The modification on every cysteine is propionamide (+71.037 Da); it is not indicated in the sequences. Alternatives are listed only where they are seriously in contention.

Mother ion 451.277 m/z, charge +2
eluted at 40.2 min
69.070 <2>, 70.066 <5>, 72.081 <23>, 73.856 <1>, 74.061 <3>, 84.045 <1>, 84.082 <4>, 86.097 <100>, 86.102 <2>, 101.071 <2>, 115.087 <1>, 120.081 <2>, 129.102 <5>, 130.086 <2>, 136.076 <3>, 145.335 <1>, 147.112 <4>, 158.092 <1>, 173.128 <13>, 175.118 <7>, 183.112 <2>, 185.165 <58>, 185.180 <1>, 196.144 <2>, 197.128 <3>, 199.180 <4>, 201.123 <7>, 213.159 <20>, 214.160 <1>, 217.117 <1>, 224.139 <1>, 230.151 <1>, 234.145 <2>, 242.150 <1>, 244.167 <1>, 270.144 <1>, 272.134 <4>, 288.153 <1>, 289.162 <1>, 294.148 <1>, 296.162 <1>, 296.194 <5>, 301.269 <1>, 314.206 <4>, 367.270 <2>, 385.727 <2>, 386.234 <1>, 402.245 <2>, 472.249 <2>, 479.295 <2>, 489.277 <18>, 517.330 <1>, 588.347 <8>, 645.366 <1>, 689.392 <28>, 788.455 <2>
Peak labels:
  72.08 imm. V
  74.06 imm. T
  86.10 imm. L/I
  158.09 y1-NH3
  173.13 int(VT-CO)
  175.12 y1
  183.11 int(VT-H2O)
  185.17 a2
  201.12 int(VT)
  213.16 b2
  270.14 int(TVS-H2O)
  272.13 y2-NH3
  288.15 int(TVS)
  289.16 y2
  296.19 b3-H2O
  314.21 b3
  385.73 y7-H2O²⁺
  402.25 y3
  472.25 y4-NH3
  489.28 y4
  588.35 y5
  689.39 y6
  788.46 y7
Assignment: IVTVSINR
Assignment confidence: confident
Modifications: none | Molecular formula: C39H72N12O12 | Bonds covered: 7 of 7

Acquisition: The study isolates and characterises a virophage (PgVV-14T) that co-infects the alga Phaeocystis globosa together with the giant virus PgV-14T. Proteomics was done on purified viral particles, a virophage-only lysate, and infected versus control cells at early, middle and late infection (4, 6 and 8 h). The protease here was trypsin. Fragmented using HCD.